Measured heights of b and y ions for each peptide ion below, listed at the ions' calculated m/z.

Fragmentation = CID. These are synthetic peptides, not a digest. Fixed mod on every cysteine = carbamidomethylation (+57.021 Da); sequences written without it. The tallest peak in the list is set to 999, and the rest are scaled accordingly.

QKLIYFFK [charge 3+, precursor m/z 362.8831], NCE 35
441.250 999 y3
302.660 769 y4^2+
604.313 605 y4
323.700 248 b5^2+
294.181 230 y2
221.128 158 y3^2+
483.329 115 b4
242.168 93 b4^2+
479.792 81 y7^2+
370.245 59 b3
129.084 43 b2^2+
397.234 35 b6^2+
147.113 29 y1
646.392 20 b5
830.481 18 y6
717.397 17 y5
257.161 8 b2
415.744 7 y6^2+
793.461 6 b6
359.202 3 y5^2+
185.626 2 b3^2+

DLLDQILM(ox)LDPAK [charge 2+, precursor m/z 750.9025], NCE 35
1071.575 999 b9
803.433 843 y7
1186.602 826 b10
430.230 698 y4
315.203 691 y3
690.349 521 y6
698.372 445 b6
1159.603 404 y10
636.847 359 y11^2+
958.491 342 b8
543.314 317 y5
811.456 277 b7
916.517 270 y8
1044.576 225 y9
1354.692 134 b12
585.288 109 b5
457.229 83 b4
342.202 77 b3
1272.687 65 y11
229.118 45 b2
580.305 30 y10^2+
693.389 29 y12^2+
522.792 18 y9^2+
1283.655 16 b11
218.150 9 y2
345.678 5 y6^2+
402.220 4 y7^2+

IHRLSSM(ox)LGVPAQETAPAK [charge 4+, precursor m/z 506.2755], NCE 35
555.808 999 b10^2+
469.591 682 b13^3+
616.330 483 y6
639.853 452 b12^2+
487.287 362 y5
403.225 314 b11^3+
426.904 247 b12^3+
703.882 215 b13^2+
372.698 205 y7^2+
456.743 197 y9^2+
546.287 171 b15^3+
386.240 131 y4
315.203 123 y3
744.389 115 y7
512.605 95 b14^3+
251.150 53 b2
370.874 49 b10^3+
604.334 47 b11^2+
637.004 43 y18^3+
308.669 43 y6^2+
421.221 38 b7^2+
768.404 37 b14^2+
607.367 28 b5
477.763 24 b8^2+
347.703 23 b6^2+
407.251 21 b3
602.317 20 b17^3+
1110.609 19 b10
694.399 18 b6
708.364 16 y14^2+
815.426 15 y8
203.127 14 b5^3+
664.848 12 y13^2+
244.147 11 y5^2+
408.217 11 y8^2+
520.335 10 b4
304.187 9 b5^2+
854.446 9 b16^2+
912.479 9 y9
841.435 7 b7
218.150 7 y2
808.422 7 y16^2+
204.129 6 b3^2+
147.113 5 y1
158.105 3 y3^2+
1011.540 3 b9
1011.547 3 y10
232.138 3 b6^3+
174.117 2 b4^3+
193.624 2 y4^2+
886.472 1 y17^2+
1207.662 1 b11

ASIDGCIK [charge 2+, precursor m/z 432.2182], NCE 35
592.276 999 y5
705.360 925 y6
353.184 708 y6^2+
477.249 344 y4
159.076 219 b2
387.187 210 b4
396.700 114 y7^2+
792.392 73 y7
272.160 52 b3
717.324 39 b7
147.113 38 y1
420.228 20 y3
260.197 11 y2
444.209 5 b5
604.240 4 b6
296.642 2 y5^2+

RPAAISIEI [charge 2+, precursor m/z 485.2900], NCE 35
419.743 999 b8^2+
838.478 416 b8
709.436 413 b7
509.319 159 b5
261.145 108 y2
461.261 95 y4
596.352 60 b6
355.221 39 b7^2+
396.235 32 b4
374.229 25 y3
254.161 20 b2
574.345 17 y5
645.382 11 y6
325.198 10 b3
298.679 9 b6^2+
716.419 5 y7
813.472 2 y8
255.163 1 b5^2+

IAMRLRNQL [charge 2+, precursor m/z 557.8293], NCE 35
501.287 999 y8^2+
492.282 541 b8^2+
530.305 111 y4
428.253 101 b7^2+
316.169 83 b3
741.455 60 b6
371.231 59 b6^2+
643.389 46 y5
472.270 39 b4
983.557 31 b8
374.203 30 y3
855.498 30 b7
400.248 25 y6^2+
185.128 24 b2
260.160 16 y2
585.354 12 b5
322.198 7 y5^2+
799.490 4 y6
930.530 4 y7
293.181 2 b5^2+
1001.567 1 y8

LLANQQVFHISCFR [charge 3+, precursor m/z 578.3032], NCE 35
753.867 999 y12^2+
718.349 73 y11^2+
810.409 55 y13^2+
227.175 46 b2
569.250 32 y4
661.327 31 y10^2+
483.734 26 y7^2+
533.269 26 y8^2+
597.298 19 y9^2+
410.200 11 y6^2+
682.334 10 y5
298.213 8 b3
526.288 6 b9^2+
819.393 6 y6
412.255 5 b4
966.461 4 y7
668.373 4 b6
482.218 4 y3
767.441 3 b7
285.129 3 y4^2+
914.509 2 b8
1065.530 2 y8
175.119 1 y1
322.187 1 y2
626.346 1 b11^2+
1193.588 1 y9
706.361 1 b12^2+
1051.568 1 b9
1164.652 1 b10
1321.647 1 y10

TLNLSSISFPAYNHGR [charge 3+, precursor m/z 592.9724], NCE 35
781.889 999 y14^2+
668.326 319 y12^2+
724.868 148 y13^2+
624.810 89 y11^2+
581.294 89 y10^2+
524.752 66 y9^2+
773.388 57 b14^2+
215.139 49 b2
407.701 36 y7^2+
442.266 36 b4
329.182 32 b3
814.395 27 y7
529.298 24 b5
481.236 19 y8^2+
729.414 11 b7
1048.496 8 y9
816.446 7 b8
838.431 7 y15^2+
616.330 6 b6
483.242 6 y4
646.306 5 y5
717.343 5 y6
961.464 4 y8
369.199 4 y3
963.515 2 b9
801.899 2 b15^2+
232.140 1 y2
359.175 1 y6^2+
323.656 1 y5^2+
175.119 1 y1
1131.604 1 b11
1161.580 1 y10
185.103 1 y3^2+
1248.612 1 y11
1335.644 1 y12
242.125 1 y4^2+
1060.567 1 b10
1294.668 1 b12

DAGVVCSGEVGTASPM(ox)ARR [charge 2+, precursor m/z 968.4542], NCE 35
910.941 999 y18^2+
875.356 149 b9
875.422 149 y17^2+
1061.552 59 y10
733.377 59 y6
881.398 50 b18^2+
1761.789 37 b18
905.462 29 y8
1203.531 28 b13
747.843 28 y14^2+
531.280 26 y10^2+
974.425 24 b10
667.828 21 y13^2+
846.911 16 y16^2+
442.230 14 b5
797.377 14 y15^2+
624.312 11 y12^2+
1290.563 10 b14
689.292 10 b7
746.314 8 b8
602.260 8 b6
1031.446 8 b11
481.745 8 y9^2+
343.161 8 b4
1132.494 6 b12
646.345 6 y5
549.293 6 y4
804.414 5 y7
595.801 4 y11^2+
1494.679 4 y14
402.257 4 y3
1247.616 2 y12
331.220 1 y2
962.484 1 y9
1387.616 1 b15
1593.747 1 y15

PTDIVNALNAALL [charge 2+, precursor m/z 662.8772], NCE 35
640.330 999 b6
1080.568 493 b11
824.451 268 b8
614.387 242 y6
501.303 183 y5
711.367 177 b7
526.287 172 b5
799.467 168 y8
245.186 92 y2
1009.531 87 b10
938.494 79 b9
685.424 58 y7
1193.652 54 b12
427.219 51 b4
898.536 50 y9
387.260 34 y4
1011.620 33 y10
314.135 30 b3
316.223 25 y3
199.108 8 b2
1126.647 7 y11
1227.694 3 y12

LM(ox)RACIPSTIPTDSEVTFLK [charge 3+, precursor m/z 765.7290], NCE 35
1136.583 999 y10
580.302 733 b10^2+
568.795 660 y10^2+
523.760 265 b9^2+
1159.596 241 b10
625.337 69 y11^2+
938.483 55 y8
945.464 48 b8
944.961 48 b17^2+
508.313 48 y4
1046.512 43 b9
1018.495 41 b18^2+
1075.037 40 b19^2+
1018.030 39 y18^2+
939.979 38 y17^2+
679.352 35 b12^2+
628.828 34 b11^2+
823.456 33 y7
648.296 31 b5
1039.531 30 y9
824.446 30 y15^2+
780.381 29 b14^2+
520.269 25 y9^2+
894.437 25 b16^2+
488.265 24 b4
736.424 22 y6
381.193 22 b6^2+
473.236 22 b8^2+
1249.667 21 y11
607.381 21 y5
407.265 21 y3
904.461 21 y16^2+
675.861 21 y12^2+
719.377 20 y13^2+
844.903 19 b15^2+
1091.548 14 y19^2+
261.127 12 b2
429.720 11 b7^2+
304.194 11 y5^2+
417.228 10 b3
1256.649 9 b11
260.197 9 y2
412.232 5 y7^2+
761.380 5 b6
1534.800 4 y14
1472.724 1 b13
1350.715 1 y12

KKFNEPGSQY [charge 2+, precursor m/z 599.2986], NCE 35
551.246 999 y5
647.351 634 b5
508.762 629 b9^2+
888.457 173 b8
518.309 105 b4
1069.495 80 y9
801.425 77 b7
1016.516 62 b9
404.266 54 b3
941.400 52 y8
310.140 46 y2
257.197 45 b2
744.404 43 b6
680.289 35 y6
444.732 33 b8^2+
794.332 32 y7
182.081 24 y1
397.172 23 y3
454.193 15 y4
401.216 14 b7^2+
535.251 11 y9^2+
324.179 4 b5^2+

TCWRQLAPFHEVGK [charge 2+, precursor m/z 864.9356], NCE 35
916.446 999 b7
713.838 834 b11^2+
813.425 831 y7
763.372 362 b12^2+
791.883 329 b13^2+
649.317 274 b10^2+
845.409 268 b6
1160.567 253 b9
814.412 175 y13^2+
1426.668 151 b11
1297.626 130 b10
732.325 113 b5
432.245 99 y4
569.304 95 y5
734.396 93 y12^2+
884.462 93 y8
303.203 83 y3
716.373 81 y6
442.735 69 y8^2+
604.266 60 b4
1013.499 38 b8
507.253 32 b8^2+
458.727 32 b7^2+
641.357 30 y11^2+
448.165 30 b3
1525.737 29 b12
997.547 24 y9
407.216 24 y7^2+
1125.605 23 y10
580.787 20 b9^2+
1281.706 15 y11
262.086 13 b2
563.306 13 y10^2+
499.277 11 y9^2+
1467.786 11 y12
1582.758 5 b13

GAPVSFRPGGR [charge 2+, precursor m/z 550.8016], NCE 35
486.772 999 y9^2+
386.215 420 y4
715.389 252 b7
542.316 234 y5
926.484 92 b10
776.416 76 y7
522.291 67 y10^2+
388.712 58 y7^2+
689.384 44 y6
226.119 39 b3
175.119 35 y1
345.196 32 y6^2+
875.485 25 y8
412.219 20 b5
325.187 17 b4
559.287 14 b6
438.246 14 y8^2+
972.537 13 y9
463.746 9 b10^2+
869.463 8 b9
289.162 8 y3
271.662 6 y5^2+
232.140 6 y2
812.441 4 b8
406.724 2 b8^2+